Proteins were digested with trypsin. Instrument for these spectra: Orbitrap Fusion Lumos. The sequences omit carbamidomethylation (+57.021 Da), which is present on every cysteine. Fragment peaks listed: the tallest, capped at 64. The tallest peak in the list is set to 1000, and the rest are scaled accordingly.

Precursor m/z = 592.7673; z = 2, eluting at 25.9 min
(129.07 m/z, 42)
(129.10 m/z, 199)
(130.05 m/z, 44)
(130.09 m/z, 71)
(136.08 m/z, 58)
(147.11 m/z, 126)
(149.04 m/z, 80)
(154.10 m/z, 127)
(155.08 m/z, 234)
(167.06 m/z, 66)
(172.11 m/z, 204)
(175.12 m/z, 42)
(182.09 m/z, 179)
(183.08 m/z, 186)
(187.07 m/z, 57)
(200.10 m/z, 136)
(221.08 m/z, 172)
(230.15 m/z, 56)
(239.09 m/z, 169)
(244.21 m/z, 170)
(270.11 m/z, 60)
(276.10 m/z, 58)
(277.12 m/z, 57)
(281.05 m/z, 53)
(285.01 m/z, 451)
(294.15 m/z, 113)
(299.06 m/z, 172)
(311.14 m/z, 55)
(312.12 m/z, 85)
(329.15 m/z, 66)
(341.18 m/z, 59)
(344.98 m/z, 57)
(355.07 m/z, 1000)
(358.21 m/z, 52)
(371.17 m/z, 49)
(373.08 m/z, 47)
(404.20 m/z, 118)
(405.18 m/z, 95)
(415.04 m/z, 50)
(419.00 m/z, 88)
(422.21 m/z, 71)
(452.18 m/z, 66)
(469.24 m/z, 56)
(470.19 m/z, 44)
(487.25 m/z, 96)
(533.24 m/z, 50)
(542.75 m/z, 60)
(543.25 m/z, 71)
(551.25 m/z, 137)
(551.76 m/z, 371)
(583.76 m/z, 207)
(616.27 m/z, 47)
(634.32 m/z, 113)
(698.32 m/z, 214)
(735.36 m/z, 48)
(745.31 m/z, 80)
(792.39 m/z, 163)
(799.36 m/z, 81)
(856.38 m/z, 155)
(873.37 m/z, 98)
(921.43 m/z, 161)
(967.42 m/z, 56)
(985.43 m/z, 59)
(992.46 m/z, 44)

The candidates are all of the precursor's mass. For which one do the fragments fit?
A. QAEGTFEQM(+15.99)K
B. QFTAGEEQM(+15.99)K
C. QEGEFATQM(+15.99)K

Choice A, QAEGTFEQM(+15.99)K. Looking at matched b and y ions, we get 10 for A, 4 for B and 3 for C.

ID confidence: confident
Annotated peaks: 129.10 is y1-H2O | 130.09 is y1-NH3 | 147.11 is y1 | 172.11 is a2 | 182.09 is b2-H2O | 183.08 is b2-NH3 | 200.10 is b2 | 230.15 is y2-CH4SO | 277.12 is y2-NH3 | 294.15 is y2 | 311.14 is b3-H2O | 312.12 is b3-NH3 | 329.15 is b3 | 358.21 is y3-CH4SO | 404.20 is y3-H2O | 405.18 is y3-NH3 | 422.21 is y3 | 470.19 is b5-NH3 | 487.25 is y4-CH4SO | 533.24 is y4-H2O | 551.25 is y4 | 583.76 is parent-H2O++ | 616.27 is b6-H2O | 634.32 is y5-CH4SO | 698.32 is y5 | 735.36 is y6-CH4SO | 745.31 is b7-H2O | 792.39 is y7-CH4SO | 799.36 is y6 | 856.38 is y7 | 873.37 is b8-H2O | 921.43 is y8-CH4SO | 967.42 is y8-H2O | 985.43 is y8